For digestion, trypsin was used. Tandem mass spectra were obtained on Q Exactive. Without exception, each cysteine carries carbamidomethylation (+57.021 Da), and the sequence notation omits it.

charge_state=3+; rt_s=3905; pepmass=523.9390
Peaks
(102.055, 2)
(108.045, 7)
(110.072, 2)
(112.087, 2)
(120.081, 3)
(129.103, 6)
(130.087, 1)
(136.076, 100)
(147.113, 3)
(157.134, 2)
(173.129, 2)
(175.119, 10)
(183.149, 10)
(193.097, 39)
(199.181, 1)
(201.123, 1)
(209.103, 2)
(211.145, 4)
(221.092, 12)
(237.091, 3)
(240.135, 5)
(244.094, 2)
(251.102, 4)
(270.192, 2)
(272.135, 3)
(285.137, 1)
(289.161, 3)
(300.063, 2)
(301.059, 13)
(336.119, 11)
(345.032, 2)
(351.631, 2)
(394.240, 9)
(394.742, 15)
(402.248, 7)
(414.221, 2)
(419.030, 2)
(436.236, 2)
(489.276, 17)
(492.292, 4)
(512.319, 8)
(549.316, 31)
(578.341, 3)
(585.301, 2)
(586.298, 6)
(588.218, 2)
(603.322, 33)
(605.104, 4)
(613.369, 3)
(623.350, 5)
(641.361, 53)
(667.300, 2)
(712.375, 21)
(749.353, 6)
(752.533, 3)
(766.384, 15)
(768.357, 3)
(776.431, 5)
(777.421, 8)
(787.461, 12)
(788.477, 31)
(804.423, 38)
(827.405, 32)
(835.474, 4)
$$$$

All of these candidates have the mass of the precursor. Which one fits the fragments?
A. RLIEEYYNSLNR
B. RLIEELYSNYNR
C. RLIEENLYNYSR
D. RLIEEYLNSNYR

Selected: A, RLIEEYYNSLNR. Matched b and y ion counts: 10 for A, 5 for B, 4 for C and 6 for D.

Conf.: 99%
Assignments: [(175.119, "y1"), (289.161, "y2"), (402.248, "y3"), (489.276, "y4"), (603.322, "y5"), (766.384, "y6"), (270.192, "b2"), (512.319, "b4"), (641.361, "b5"), (804.423, "b6"), (272.135, "y2-NH3"), (586.298, "y5-NH3"), (749.353, "y6-NH3"), (623.350, "b5-H2O"), (613.369, "a5"), (776.431, "a6"), (173.129, "int SL-CO"), (201.123, "int SL"), (102.055, "imm(E)"), (112.087, "imm(R-NH3)"), (136.076, "imm(Y)")]
Probable co-eluting peptide: GYDYGGIFR, 2+, precursor 524.25. Ions: b2 221.092, b3 336.119, y4 492.292, y5 549.316, y6 712.375, y7 827.405